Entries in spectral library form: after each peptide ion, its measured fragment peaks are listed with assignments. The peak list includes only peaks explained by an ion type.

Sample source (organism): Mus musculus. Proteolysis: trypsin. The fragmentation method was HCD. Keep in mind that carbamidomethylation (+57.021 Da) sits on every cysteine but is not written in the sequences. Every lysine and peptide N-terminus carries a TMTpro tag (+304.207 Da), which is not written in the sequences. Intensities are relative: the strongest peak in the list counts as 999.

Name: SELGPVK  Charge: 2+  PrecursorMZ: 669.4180
704.463 | 999 y_4 / 634.374 | 634 b_3 / 451.321 | 301 y_1 / 887.516 | 117 b_6 / 305.214 | 112 whole tag / 647.442 | 79 y_3 /
691.395 | 57 b_4 / 660.414 | 54 precursor-18^2 / 663.400 | 53 a_4 / 788.448 | 48 b_5 / 392.247 | 37 b_1
ID confidence: 0.90

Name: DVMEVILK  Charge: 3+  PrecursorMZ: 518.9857
779.393 | 999 b_4 / 451.321 | 776 y_1 / 564.405 | 732 y_2 / 878.462 | 680 b_5 / 650.351 | 225 b_3 / 677.489 | 198 y_3 /
991.545 | 102 b_6 / 420.242 | 70 b_1 / 850.467 | 49 a_5 / 199.181 | 48 internal IL-28 / 751.398 | 44 a_4 / 282.706 | 38 y_2^2 /
185.165 | 34 internal VI-28 / 776.558 | 32 y_4 / 261.091 | 31 internal ME / 305.214 | 26 whole tag / 227.175 | 23 internal IL / 213.160 | 19 internal VI
ID confidence: 0.99

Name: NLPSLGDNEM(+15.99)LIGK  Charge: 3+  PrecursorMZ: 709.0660
508.342 | 999 y_2 / 532.342 | 474 b_2 / 621.426 | 464 y_3 / 829.511 | 228 b_5 / 716.427 | 198 b_4 / 1001.560 | 175 b_7 /
734.510 | 174 y_4 / 419.258 | 162 b_1 / 451.321 | 155 y_1 / 886.532 | 91 b_6 / 1115.602 | 81 b_8 / 1244.646 | 80 b_9 /
698.418 | 79 b_4-18 / 811.501 | 62 b_5-18 / 504.347 | 59 a_2 / 391.128 | 59 internal NEM(+15.99) / 233.132 | 58 internal M(+15.99)L-28 / 277.085 | 54 internal EM(+15.99) /
244.093 | 43 internal NE / 881.546 | 37 y_5 / 801.516 | 37 a_5 / 259.075 | 36 internal EM(+15.99)-18 / 817.547 | 35 y_5-64 / 1391.682 | 34 b_10 /
305.214 | 31 whole tag / 416.141 | 30 internal GDNE / 261.127 | 28 internal M(+15.99)L / 584.268 | 27 internal PSLGDN
ID confidence: 0.99

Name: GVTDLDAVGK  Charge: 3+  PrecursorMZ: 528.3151
508.343 | 999 y_2 / 677.380 | 688 b_4 / 905.491 | 329 b_6 / 976.528 | 310 b_7 / 451.321 | 201 y_1 / 461.305 | 189 b_2 /
607.411 | 165 y_3 / 562.353 | 142 b_3 / 229.118 | 114 internal DL / 344.145 | 83 internal DLD / 790.464 | 74 b_5 / 445.193 | 71 internal TDLD /
678.447 | 46 y_4 / 201.123 | 32 internal VT / 217.082 | 31 internal TD / 305.214 | 31 whole tag / 793.473 | 29 y_5 / 362.236 | 27 b_1
ID confidence: 0.99

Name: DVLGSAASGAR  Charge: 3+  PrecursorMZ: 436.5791
519.310 | 999 b_2 / 420.241 | 550 b_1 / 461.247 | 519 y_5 / 676.337 | 452 y_8 / 390.210 | 362 y_4 / 632.394 | 228 b_3 /
689.416 | 228 b_4 / 532.284 | 226 y_6 / 758.437 | 198 b_5-18 / 658.326 | 153 y_8-18 / 175.119 | 150 y_1 / 619.316 | 134 y_7 /
303.177 | 125 y_3 / 491.315 | 115 a_2 / 198.087 | 97 internal GSA-18 / 776.447 | 66 b_5 / 158.092 | 63 y_1-17 / 159.076 | 54 internal SA /
286.151 | 51 y_3-17 / 373.183 | 50 y_4-17 / 329.667 | 46 y_8-18^2 / 145.061 | 35 internal GS / 443.237 | 34 y_5-18 / 216.098 | 30 internal GSA /
604.400 | 29 a_3 / 305.214 | 26 whole tag / 287.135 | 22 internal GSAA
ID confidence: 0.99